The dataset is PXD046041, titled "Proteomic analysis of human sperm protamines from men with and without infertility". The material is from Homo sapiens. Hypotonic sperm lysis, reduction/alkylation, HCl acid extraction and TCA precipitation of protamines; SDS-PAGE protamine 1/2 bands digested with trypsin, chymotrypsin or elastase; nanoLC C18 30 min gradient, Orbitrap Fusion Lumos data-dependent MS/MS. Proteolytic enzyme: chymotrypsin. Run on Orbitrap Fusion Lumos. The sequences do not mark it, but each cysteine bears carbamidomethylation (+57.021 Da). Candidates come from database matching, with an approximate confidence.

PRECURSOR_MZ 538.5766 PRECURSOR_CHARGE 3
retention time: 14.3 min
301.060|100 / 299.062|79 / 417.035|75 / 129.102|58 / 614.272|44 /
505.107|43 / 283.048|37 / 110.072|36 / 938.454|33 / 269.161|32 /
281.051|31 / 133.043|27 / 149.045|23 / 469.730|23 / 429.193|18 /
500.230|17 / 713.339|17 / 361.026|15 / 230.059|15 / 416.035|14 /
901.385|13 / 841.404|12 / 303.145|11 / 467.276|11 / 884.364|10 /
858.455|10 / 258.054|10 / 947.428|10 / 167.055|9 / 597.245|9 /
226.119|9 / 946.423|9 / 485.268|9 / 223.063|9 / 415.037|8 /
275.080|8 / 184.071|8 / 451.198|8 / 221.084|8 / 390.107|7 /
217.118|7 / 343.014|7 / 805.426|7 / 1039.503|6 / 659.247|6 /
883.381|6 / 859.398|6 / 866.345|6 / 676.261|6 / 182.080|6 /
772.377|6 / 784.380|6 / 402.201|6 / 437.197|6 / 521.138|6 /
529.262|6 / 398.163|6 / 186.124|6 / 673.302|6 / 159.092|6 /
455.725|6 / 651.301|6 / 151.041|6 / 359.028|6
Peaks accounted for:
- 110.072: H immonium
- 133.043: a1
- 226.119: internal-PGA
- 258.054: b2-17
- 269.161: y2
- 275.080: b2
- 390.107: b3
- 402.201: internal-DGKT
- 429.193: y3
- 451.198: b9(2+)
- 469.730: y9(2+)
- 500.230: y4
- 597.245: y5-17
- 614.272: y5
- 659.247: b6-17
- 713.339: y6
- 784.380: y7
- 841.404: y8
- 883.381: b9-18
- 884.364: b9-17
- 901.385: b9
- 938.454: y9
- 1039.503: y10
What it could be:
* CNDGKTPGAVNACHL 99%
Mods: only the fixed ones
Formula: C64H104N22O23S2
Calculated mass: 1612.7086 Da
Error: -0.4 ppm
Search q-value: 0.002
Protein match: Lysozyme C (LYZ, P61626)
Location: 83-97